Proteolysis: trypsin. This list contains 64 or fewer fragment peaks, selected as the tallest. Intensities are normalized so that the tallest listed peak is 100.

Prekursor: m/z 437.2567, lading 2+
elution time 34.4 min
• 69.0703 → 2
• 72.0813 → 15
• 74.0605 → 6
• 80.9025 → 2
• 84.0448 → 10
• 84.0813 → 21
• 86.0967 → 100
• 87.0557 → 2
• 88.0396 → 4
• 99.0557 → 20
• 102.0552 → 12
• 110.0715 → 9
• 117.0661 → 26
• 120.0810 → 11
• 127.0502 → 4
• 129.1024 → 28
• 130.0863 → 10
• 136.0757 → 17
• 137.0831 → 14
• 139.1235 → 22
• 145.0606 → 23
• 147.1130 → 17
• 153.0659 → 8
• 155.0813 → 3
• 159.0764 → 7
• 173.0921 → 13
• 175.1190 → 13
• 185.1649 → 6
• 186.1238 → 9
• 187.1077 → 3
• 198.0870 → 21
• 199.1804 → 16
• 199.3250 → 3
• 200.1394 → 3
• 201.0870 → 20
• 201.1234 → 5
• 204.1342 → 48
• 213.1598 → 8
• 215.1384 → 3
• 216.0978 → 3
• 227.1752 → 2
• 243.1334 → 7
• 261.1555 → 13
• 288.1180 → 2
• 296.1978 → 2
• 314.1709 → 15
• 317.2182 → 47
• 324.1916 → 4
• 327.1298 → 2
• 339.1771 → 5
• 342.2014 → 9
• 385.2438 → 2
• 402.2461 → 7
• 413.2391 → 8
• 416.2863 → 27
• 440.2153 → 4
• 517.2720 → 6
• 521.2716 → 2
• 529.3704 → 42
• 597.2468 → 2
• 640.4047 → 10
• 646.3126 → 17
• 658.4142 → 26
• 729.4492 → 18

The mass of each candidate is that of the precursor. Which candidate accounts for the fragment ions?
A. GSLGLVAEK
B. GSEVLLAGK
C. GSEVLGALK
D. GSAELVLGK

D, that is, GSAELVLGK. For the b and y ions, the match counts are 3 for A, 4 for B, 3 for C and 9 for D.

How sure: confident, 99%
Peaks accounted for: 147.1130 (y1) | 204.1342 (y2) | 317.2182 (y3) | 416.2863 (y4) | 529.3704 (y5) | 658.4142 (y6) | 729.4492 (y7) | 145.0606 (b2) | 216.0978 (b3) | 129.1024 (y1-18) | 130.0863 (y1-17) | 186.1238 (y2-18) | 187.1077 (y2-17) | 640.4047 (y6-18) | 127.0502 (b2-18) | 198.0870 (b3-18) | 327.1298 (b4-18) | 440.2153 (b5-18) | 117.0661 (a2) | 159.0764 (int(SA)) | 173.0921 (int(AE-28)) | 185.1649 (int(LV-28)) | 201.0870 (int(AE)) | 213.1598 (int(LV)) | 215.1384 (int(EL-28)) | 243.1334 (int(EL)) | 288.1180 (int(SAE)) | 314.1709 (int(AEL)) | 324.1916 (int(ELV-18)) | 342.2014 (int(ELV)) | 413.2391 (int(AELV)) | 72.0813 (immonium V) | 84.0448 (immonium E-18) | 84.0813 (immonium K-17) | 86.0967 (immonium L/I) | 102.0552 (immonium E)